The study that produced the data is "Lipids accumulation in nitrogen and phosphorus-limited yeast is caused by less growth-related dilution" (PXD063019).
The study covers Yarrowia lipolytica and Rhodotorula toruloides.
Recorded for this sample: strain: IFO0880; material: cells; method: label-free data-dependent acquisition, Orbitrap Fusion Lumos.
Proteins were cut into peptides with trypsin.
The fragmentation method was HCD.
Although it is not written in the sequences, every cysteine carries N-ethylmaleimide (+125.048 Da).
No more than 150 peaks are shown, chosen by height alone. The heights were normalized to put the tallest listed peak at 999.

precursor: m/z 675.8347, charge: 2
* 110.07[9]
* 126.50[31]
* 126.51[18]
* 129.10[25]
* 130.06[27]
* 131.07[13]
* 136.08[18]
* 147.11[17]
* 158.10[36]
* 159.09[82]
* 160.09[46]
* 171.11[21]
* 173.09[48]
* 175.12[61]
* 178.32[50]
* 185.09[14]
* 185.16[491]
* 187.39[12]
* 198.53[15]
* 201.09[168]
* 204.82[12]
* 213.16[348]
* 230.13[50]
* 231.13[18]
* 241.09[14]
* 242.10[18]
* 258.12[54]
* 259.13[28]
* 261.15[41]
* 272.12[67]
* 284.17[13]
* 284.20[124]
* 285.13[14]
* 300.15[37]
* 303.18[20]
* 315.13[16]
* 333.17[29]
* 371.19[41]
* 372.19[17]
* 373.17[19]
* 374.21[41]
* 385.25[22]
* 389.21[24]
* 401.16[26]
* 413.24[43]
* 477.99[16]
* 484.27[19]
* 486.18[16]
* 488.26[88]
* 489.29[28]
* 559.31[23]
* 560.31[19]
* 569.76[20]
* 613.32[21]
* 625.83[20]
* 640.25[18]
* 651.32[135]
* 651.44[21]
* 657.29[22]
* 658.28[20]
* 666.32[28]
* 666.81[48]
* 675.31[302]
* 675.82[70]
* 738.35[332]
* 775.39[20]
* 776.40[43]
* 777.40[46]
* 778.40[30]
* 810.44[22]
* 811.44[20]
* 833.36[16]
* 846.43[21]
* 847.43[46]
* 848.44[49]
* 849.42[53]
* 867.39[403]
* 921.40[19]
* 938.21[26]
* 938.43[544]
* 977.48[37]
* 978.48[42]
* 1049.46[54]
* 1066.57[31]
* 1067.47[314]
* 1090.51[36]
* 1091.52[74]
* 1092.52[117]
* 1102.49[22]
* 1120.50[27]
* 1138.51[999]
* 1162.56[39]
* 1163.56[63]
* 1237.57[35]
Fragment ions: y1 = 175.12, y2 = 303.18, y3 = 374.21, y4 = 488.26, y5 = 651.32, y6 = 738.35, y7 = 867.39, y8 = 938.43, y9 = 1067.47, y10 = 1138.51, y10²⁺ = 569.76, y11 = 1237.57, b2 = 213.16, b3 = 284.20, b4 = 413.24, b5 = 484.27, b6 = 613.32, y1-NH3 = 158.10, y8-NH3 = 921.40, y9-H2O = 1049.46, y10-H2O = 1120.50, a2 = 185.16, internal-VA = 171.11, internal-AE-CO = 173.09, internal-AE = 201.09, internal-AEA = 272.12, internal-VAE = 300.15, internal-VAEA = 371.19, internal-AEAE = 401.16, Imm-Y = 136.08
Interpretation: LVAEAESYNAQR
Estimated confidence: 99%
Modified residues: none | Formula: C57H91N17O21 | Monoisotopic mass: 1349.6575 Da | Precursor error: -2.0 ppm | Bonds covered: 11 of 11 | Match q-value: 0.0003 | Precursor neutral mass: 1349.655 Da